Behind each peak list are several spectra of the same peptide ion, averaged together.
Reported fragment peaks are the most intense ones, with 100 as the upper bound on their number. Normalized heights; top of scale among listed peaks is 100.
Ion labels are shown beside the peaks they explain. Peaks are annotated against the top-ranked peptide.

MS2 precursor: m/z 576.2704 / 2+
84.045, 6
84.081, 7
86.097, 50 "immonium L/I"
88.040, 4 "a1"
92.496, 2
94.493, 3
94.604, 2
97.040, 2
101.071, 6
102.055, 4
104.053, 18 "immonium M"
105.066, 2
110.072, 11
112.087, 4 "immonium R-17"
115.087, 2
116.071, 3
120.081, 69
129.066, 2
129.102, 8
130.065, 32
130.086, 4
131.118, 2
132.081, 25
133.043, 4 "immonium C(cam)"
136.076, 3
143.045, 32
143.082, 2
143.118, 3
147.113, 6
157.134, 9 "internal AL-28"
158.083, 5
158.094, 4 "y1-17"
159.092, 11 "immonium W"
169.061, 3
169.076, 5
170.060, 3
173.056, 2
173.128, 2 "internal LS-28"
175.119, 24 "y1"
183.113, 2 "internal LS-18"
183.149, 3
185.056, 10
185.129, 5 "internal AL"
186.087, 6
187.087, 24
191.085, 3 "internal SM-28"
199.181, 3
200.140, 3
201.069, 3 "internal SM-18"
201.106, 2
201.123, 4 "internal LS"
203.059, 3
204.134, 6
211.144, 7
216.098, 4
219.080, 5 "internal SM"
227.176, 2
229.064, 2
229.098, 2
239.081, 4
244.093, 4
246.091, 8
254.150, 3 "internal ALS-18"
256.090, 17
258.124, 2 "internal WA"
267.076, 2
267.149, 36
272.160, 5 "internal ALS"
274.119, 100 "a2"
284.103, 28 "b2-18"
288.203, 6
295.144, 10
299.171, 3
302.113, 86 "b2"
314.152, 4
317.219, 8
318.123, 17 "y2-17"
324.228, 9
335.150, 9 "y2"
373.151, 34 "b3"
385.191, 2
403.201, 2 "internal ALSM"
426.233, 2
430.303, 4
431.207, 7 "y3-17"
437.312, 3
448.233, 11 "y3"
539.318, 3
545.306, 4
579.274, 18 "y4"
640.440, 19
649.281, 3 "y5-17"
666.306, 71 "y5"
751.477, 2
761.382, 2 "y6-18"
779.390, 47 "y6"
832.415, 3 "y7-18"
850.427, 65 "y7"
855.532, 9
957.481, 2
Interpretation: DWALSMLC[+57.0215]R
P(correct): 99%
Molecular formula: C49H78N14O14S2
Calculated monoisotopic mass: 1150.5263 Da
Bond coverage: 7 of 8

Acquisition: Derived from Escherichia coli. The method of fragmentation was HCD.